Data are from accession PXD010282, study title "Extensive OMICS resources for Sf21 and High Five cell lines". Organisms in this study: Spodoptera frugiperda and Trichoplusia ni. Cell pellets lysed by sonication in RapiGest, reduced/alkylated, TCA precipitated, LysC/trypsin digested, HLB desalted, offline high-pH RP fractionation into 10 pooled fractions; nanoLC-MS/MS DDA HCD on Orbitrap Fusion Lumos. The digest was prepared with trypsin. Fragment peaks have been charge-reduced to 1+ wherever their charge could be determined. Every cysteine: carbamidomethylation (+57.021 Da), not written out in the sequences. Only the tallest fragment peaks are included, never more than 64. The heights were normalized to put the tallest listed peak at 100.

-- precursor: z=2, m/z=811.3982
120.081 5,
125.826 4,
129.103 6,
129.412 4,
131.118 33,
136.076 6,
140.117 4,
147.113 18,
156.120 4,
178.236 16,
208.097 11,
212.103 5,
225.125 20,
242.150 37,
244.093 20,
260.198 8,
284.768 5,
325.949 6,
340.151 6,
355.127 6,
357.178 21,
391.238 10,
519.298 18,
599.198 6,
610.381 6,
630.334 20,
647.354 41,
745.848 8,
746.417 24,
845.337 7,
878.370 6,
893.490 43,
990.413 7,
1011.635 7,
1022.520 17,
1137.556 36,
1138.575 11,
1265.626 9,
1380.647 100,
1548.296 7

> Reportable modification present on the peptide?
No modifications to list.

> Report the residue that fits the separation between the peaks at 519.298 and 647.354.
Gap 128.056: glutamine (Q), residue mass 128.059.

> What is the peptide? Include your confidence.
LQDQDEFVQQMIK
Probability correct: 99%
Also possible: none found

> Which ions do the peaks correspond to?
147.113 y1, 260.198 y2, 391.238 y3, 519.298 y4, 647.354 y5, 746.417 y6, 893.490 y7, 1137.556 y9, 1265.626 y10, 1380.647 y11, 242.150 b2, 357.178 b3, 129.103 y1-H2O, 630.334 y5-NH3, 745.848 y12-H2O++, 225.125 b2-NH3, 340.151 b3-NH3, 244.093 int(QD), 120.081 Imm-F

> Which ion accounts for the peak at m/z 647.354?
The ion at m/z 647.354 is y5, corresponding to the last 5 residues (QQMIK), charge 1+.

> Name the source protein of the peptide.
Myosin-11 (LOC118269287, A0A9R0D554, Spodoptera frugiperda), residues 267 to 279; it is shared, with other genes numbering 2.

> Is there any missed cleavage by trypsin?
It has none.

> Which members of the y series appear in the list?
y1, y2, y3, y4, y5, y6, y7, y9, y10 and y11.